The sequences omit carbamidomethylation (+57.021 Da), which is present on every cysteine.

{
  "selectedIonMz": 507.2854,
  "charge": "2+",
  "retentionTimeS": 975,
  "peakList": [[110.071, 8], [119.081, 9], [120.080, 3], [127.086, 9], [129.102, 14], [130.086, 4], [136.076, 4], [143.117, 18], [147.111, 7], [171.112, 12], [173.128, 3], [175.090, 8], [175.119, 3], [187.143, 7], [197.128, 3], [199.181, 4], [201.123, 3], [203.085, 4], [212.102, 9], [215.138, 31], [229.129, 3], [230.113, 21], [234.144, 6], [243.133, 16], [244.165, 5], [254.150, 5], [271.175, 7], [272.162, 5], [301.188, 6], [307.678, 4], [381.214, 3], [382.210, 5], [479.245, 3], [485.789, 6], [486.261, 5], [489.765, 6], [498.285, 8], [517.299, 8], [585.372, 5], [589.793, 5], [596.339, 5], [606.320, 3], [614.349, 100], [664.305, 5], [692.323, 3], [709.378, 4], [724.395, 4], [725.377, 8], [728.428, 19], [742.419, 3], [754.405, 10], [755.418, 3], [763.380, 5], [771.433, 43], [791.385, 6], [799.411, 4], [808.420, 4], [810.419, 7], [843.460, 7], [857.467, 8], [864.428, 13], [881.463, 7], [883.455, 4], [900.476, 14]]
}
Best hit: LEGELK(carb)GPK (prob. 90%)
Mods: carbamylation on K6; Chemical formula: C44H76N12O15; Matched intensity: 28%; Bonds covered: 6 of 8; Protein match: Neuroblast differentiation-associated protein AHNAK (AHNAK, Q09666); Residues: 722-730; Residues whose order the peaks leave open: G3-E4, L5-K6
Ions assigned:
- 771.433: y7
- 215.138: a2
- 243.133: b2
- 900.476: y8
- 129.102: y1-H2O
- 754.405: y7-NH3
- 147.111: y1
- 301.188: y3
- 585.372: y5
- 244.165: y2
- 272.162: a3
- 130.086: y1-NH3
- 883.455: y8-NH3

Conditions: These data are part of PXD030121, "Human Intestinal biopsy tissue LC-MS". Source organism: Homo sapiens. Experimental condition: material: colon biopsy tissue; clinical group: severe ulcerative colitis; treatment: none (no infliximab history). Protease: trypsin. Acquisition: HCD on Orbitrap Exploris 480.